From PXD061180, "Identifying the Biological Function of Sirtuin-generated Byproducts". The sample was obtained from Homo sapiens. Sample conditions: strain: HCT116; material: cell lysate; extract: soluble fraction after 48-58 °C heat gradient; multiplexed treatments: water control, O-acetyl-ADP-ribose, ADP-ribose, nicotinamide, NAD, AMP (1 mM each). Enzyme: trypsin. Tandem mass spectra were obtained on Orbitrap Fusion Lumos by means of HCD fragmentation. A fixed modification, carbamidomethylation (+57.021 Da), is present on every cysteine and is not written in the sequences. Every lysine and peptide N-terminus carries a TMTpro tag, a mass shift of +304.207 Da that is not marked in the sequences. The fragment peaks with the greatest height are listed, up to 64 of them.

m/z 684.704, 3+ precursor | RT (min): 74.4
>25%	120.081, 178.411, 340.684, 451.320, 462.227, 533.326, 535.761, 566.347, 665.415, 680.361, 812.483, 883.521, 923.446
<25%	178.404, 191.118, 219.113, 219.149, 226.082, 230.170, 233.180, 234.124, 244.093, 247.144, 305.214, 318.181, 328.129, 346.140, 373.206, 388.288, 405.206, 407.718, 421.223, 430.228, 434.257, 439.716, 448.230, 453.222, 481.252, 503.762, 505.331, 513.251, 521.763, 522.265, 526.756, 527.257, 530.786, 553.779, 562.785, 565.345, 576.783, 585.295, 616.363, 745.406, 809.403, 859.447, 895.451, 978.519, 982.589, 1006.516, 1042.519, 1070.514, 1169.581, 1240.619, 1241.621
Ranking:
1. T(fo)VM(ox)ENFVAFVDK, probability 0.90
Modifications: formylation on T1 and oxidation on M3 | Chemical formula: C81[13C]14H148N16[15N]4O27S | Explained intensity: 63% | Cleavages seen: 11 of 11 | Protein: Albumin (ALB, P02769) | Residues: 569-580 | Precursor neutral mass: 2051.090 Da | Order taken from the database: none
Fragment assignments: 451.320 = y1; 566.347 = y2; 665.415 = y3; 812.483 = y4; 883.521 = y5; 982.589 = y6; 434.257 = b1; 533.326 = b2; 680.361 = b3; 809.403 = b4; 923.446 = b5; 1070.514 = b6; 1169.581 = b7; 1240.619 = b8; 616.363 = b3-64; 745.406 = b4-64; 859.447 = b5-64; 1006.516 = b6-64; 505.331 = a2; 895.451 = a5; 1042.519 = a6; 191.118 = AF-28 internal; 219.113 = AF internal; 219.149 = FV-28 internal; 226.082 = EN-18 internal; 244.093 = EN internal; 247.144 = FV internal; 318.181 = FVA internal; 120.081 = imm. F; 305.214 = cleaved tag; 1241.621 = b8 13C